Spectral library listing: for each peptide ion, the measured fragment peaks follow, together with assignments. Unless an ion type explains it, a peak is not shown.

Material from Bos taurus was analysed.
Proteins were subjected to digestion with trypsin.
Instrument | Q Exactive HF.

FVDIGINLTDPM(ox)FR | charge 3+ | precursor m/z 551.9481
```
120.0808;100 <Imm-F>
175.1195;17 <y1+>
219.1487;44 <a2+>
283.6425;24 <y4++>
286.1385;21 <internal-DIG>
362.1725;23 <b3+>
502.2768;66 <y4-CH4SO+>
532.2794;14 <b5+>
566.2760;74 <y4+>
681.3000;17 <y5+>
782.3531;24 <y6+>
```
Posterior probability: 0.99

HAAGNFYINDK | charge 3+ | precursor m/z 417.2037
```
110.0715;26 <Imm-H>
120.0809;99 <Imm-F>
129.1022;26 <y1-H2O+>
130.0866;11 <y1-NH3+>
136.0757;100 <Imm-Y>
147.1127;23 <y1+>
209.1034;24 <b2+>
217.0975;6 <b5-H2O++>
262.1390;26 <y2+>
280.1412;8 <b3+>
337.1612;18 <b4+>
359.1582;14 <y3-NH3+>
376.1822;40 <y3+>
423.2101;5 <a5+>
434.1799;6 <b5-NH3+>
451.2046;43 <b5+>
489.2668;53 <y4+>
570.2763;10 <a6+>
581.2482;9 <b6-NH3+>
598.2719;25 <b6+>
652.3286;16 <y5+>
```
Posterior probability: 0.99